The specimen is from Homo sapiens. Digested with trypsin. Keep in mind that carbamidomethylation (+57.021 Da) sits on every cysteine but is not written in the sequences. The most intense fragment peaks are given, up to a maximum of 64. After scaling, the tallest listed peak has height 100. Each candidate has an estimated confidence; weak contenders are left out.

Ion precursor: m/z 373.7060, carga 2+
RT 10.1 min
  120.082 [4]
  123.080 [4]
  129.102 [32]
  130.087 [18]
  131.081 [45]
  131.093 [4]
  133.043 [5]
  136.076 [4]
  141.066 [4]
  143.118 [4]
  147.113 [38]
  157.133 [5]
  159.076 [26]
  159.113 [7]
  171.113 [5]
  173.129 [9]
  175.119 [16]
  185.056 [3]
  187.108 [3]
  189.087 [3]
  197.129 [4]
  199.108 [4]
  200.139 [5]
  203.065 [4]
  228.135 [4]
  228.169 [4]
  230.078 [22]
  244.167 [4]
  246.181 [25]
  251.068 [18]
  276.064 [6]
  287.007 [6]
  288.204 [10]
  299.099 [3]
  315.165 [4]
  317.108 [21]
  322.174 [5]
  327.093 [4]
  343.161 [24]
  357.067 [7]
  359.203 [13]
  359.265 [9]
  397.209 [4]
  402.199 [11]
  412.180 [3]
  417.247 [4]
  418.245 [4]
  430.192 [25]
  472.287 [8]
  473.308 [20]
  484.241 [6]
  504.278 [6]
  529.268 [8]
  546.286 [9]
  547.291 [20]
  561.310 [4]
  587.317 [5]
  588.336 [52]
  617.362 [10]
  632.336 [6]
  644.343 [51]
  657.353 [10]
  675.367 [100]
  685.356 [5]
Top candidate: ASDNLVK [0.99]
Modified residues: none
Formula: C31H55N9O12
Backbone bonds with an ion: 6 of 6
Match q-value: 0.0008
From protein: Talin-1 (TLN1, Q9Y490)
Observed mass: 745.397 Da
Stretches of unproven order: none
Peak annotations: y1 at 147.113; y2 at 246.181; y3 at 359.265; y4 at 473.308; y5 at 588.336; y6 at 675.367; b2 at 159.076; y1-H2O at 129.102; y1-NH3 at 130.087; y2-H2O at 228.169; y6-H2O at 657.353; b2-H2O at 141.066; a2 at 131.081; internal-SD-H2O at 185.056; internal-NL-CO at 200.139; internal-SD at 203.065; internal-NL at 228.135; internal-DN at 230.078; internal-SDN-H2O at 299.099; internal-SDN at 317.108; internal-DNL at 343.161; internal-SDNL at 430.192